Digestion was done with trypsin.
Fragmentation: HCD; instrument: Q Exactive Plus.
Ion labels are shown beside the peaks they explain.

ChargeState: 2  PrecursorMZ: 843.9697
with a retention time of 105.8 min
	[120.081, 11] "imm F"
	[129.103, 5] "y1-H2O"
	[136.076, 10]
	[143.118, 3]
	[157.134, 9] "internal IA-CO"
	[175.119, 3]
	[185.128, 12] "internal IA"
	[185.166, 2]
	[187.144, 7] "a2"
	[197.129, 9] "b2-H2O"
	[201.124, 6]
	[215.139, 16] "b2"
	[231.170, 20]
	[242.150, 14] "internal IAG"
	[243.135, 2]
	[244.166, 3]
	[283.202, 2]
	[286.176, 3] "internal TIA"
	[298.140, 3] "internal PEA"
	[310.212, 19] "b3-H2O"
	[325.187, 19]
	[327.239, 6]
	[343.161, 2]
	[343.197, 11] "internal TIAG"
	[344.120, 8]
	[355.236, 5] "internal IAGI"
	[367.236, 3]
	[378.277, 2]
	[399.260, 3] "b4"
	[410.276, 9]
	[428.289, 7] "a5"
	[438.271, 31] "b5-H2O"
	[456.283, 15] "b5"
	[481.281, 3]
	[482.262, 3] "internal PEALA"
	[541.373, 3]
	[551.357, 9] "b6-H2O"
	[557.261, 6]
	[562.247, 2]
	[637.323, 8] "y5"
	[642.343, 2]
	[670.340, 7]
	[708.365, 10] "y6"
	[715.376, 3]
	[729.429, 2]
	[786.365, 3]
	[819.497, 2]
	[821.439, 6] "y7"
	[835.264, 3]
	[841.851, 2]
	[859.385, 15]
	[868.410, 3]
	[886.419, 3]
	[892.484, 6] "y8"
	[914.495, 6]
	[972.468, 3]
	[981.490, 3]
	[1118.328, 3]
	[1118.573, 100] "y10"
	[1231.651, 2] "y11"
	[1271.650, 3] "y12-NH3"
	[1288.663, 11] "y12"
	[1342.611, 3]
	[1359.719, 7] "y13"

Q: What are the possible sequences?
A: LTIAGIPEALAFDDIK
Estimated confidence: high, 99%

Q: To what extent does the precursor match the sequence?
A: m/z calculated: 843.9693. Resulting error: +0.5 ppm.

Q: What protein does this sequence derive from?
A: Uncharacterized protein (GL50803_009861, A8BL74, Giardia intestinalis), residues 305 to 320.

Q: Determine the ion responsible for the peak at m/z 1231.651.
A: m/z 1231.651: y11, the last 11 residues (IPEALAFDDIK), charge 1+.